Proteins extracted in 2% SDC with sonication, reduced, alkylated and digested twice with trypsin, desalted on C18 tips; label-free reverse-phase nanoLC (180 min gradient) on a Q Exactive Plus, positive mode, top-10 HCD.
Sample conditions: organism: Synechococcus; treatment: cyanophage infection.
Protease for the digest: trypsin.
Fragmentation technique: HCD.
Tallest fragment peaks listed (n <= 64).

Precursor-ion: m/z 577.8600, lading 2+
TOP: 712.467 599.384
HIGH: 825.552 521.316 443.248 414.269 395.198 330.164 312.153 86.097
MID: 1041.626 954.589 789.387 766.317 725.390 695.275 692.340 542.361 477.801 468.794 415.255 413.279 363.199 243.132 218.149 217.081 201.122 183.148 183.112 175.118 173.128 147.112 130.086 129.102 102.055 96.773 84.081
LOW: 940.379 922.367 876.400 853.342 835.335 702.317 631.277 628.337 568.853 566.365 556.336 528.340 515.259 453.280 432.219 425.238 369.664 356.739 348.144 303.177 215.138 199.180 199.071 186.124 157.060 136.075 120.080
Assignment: LSELLGKPVAK [very high]
Modifications: none; Calculated monoisotopic mass: 1153.7071 Da; Precursor mass error: -1.4 ppm; Backbone bonds with an ion: 9 of 10; Residues the ladder does not order: P8-V9
Ion assignments:
immonium K-NH3 84.08
immonium L/I 86.10
immonium E 102.06
y(1)-H2O+ 129.10
y(1)-NH3+ 130.09
y(1)+ 147.11
a(2)+ 173.13
b(2)-H2O+ 183.11
GK internal 186.12
SE-H2O internal 199.07
b(2)+ 201.12
EL-CO internal 215.14
SE internal 217.08
y(2)+ 218.15
EL internal 243.13
b(3)-H2O+ 312.15
b(3)+ 330.16
y(7)++ 356.74
y(8)++ 413.28
y(4)+ 414.27
a(4)+ 415.26
b(4)-H2O+ 425.24
b(4)+ 443.25
y(9)-H2O++ 468.79
y(9)++ 477.80
y(10)++ 521.32
a(5)+ 528.34
y(5)+ 542.36
b(5)+ 556.34
precursor-H2O++ 568.85
y(6)+ 599.38
y(7)+ 712.47
y(8)+ 825.55
y(9)+ 954.59
y(10)+ 1041.63
Probable second peptide in the scan: M[+15.9949]RFEDASSPLM[+15.9949]EQR (3+, m/z 576.93): y(1)+ 175.12, y(2)+ 303.18, y(3)+ 432.22, y(5)+ 692.34, b(5)+ 695.28, b(6)+ 766.32, y(6)+ 789.39, b(7)+ 853.34, b(8)+ 940.38